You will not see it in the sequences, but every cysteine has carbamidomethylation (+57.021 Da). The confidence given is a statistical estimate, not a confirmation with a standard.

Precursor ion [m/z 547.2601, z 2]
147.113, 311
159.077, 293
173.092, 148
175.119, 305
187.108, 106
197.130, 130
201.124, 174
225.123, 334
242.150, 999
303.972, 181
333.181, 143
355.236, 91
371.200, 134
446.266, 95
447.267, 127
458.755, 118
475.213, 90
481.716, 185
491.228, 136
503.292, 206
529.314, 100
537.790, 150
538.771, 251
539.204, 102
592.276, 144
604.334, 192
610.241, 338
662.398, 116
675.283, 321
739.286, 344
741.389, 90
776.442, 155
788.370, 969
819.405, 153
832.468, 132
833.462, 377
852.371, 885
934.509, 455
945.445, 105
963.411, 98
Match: LQLEACGM[+15.9949]R 99%
Modifications: oxidation on M8
Elemental formula: C43H76N14O15S2
Explained intensity: 51%
Organism: Bos taurus
Neutral mass: 1092.506 Da
Residues the ladder does not order: L1-Q2, C6-M8
Matched peaks: 175.119 is y1, 539.204 is y4, 610.241 is y5, 739.286 is y6, 852.371 is y7, 242.150 is b2, 355.236 is b3, 675.283 is y6-CH4SO, 788.370 is y7-CH4SO, 963.411 is y8-NH3, 481.716 is y8-H2O^2, 225.123 is b2-NH3

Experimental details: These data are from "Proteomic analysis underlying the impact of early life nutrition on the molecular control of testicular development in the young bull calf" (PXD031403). Species of origin: Bos taurus. Experimental condition: material: testes parenchyma. Protein cleavage by trypsin. The fragmentation method was HCD, and the measurements were made on Q Exactive.